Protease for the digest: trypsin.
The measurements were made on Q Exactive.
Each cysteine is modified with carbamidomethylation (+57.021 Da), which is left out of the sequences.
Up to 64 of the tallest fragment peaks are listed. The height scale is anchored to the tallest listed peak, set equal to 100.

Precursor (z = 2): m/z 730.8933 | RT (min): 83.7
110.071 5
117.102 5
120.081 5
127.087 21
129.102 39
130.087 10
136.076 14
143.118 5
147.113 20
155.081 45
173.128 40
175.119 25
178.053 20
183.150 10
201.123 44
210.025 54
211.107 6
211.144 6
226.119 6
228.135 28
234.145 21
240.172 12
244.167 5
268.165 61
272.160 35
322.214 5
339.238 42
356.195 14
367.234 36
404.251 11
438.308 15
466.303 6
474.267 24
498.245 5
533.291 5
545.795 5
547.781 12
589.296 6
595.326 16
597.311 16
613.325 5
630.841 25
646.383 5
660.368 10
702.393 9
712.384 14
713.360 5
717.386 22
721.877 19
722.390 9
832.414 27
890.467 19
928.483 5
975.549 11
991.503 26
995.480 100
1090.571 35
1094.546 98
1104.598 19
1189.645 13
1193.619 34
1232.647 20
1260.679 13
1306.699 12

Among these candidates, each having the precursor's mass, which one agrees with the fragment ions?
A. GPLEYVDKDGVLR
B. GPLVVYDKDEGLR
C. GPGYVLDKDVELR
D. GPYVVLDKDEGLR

Selected: B, GPLVVYDKDEGLR. b and y ions matched: 7 for A, 16 for B, 4 for C and 8 for D.

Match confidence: 0.99
Ions assigned: 175.119 y1, 474.267 y4, 589.296 y5, 717.386 y6, 832.414 y7, 995.480 y8, 498.245 y8++, 1094.546 y9, 547.781 y9++, 1193.619 y10, 597.311 y10++, 1306.699 y11, 155.081 b2, 268.165 b3, 367.234 b4, 466.303 b5, 127.087 a2, 240.172 a3, 339.238 a4, 438.308 a5, 183.150 int(PL-CO), 211.144 int(PL), 136.076 imm. Y
Probably mixed in: SLAVDSNKLEGLSK (2+), giving 147.113 y1, 201.123 b2, 234.145 y2, 272.160 b3, 404.251 y4, 533.291 y5, 975.549 y9, 1090.571 y10, 1189.645 y11, 1260.679 y12